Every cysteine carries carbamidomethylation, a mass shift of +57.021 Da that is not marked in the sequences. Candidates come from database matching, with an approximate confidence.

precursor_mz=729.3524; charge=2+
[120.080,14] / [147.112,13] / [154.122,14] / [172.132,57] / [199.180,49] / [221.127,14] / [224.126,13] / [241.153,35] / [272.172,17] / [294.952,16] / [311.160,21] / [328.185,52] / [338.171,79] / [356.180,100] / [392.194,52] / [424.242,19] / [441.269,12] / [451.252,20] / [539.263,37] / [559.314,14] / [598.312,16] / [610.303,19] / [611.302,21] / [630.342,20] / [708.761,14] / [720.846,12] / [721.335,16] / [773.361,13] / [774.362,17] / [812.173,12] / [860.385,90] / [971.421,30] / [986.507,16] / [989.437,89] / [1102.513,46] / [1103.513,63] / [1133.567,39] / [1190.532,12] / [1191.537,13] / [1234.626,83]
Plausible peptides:
- [Acetyl]-KNALESYAFNMK (fairly confident, 90%)
PTMs: acetylation on the N-terminus
Calculated monoisotopic mass: 1456.7021 Da
Order taken from the database: K1-A3, N10-M11
Marked peaks:
mz,ion
860.385,y7
989.437,y8
1103.513,y9+i
392.194,y3
1102.513,y9
539.263,y4
971.421,y8-H2O
610.303,y5
598.312,b5
120.080,imm. F
773.361,y6
147.112,y1
720.846,parent-NH3^2

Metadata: Taxonomy: Homo sapiens. MS2 fragmentation method: HCD.